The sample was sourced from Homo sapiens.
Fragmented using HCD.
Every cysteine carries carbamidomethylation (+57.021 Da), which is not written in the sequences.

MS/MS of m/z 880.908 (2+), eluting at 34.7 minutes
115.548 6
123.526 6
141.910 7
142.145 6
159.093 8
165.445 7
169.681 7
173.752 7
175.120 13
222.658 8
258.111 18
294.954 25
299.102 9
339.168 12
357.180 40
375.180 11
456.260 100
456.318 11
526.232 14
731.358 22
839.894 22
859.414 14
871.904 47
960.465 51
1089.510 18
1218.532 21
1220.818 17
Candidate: QEVWEETQGM[Oxidation]APPSR
How sure: 99%
Mods: oxidation on M10; Elemental formula: C74H113N21O27S; Bonds covered: 8 of 14; Organism: Homo sapiens; Neutral mass: 1759.801 Da; Residues the ladder does not order: Q1-E2, W4-E5, G9-A11, P12-S14
Peak annotations: immonium W (159.09) | y1 (175.12) | b2 (258.11) | b3-18 (339.17) | b3 (357.18) | y4 (456.26) | b4-17 (526.23) | y7 (731.36) | y8 (859.41) | parent-18^2 (871.90) | y9 (960.47) | y10 (1089.51)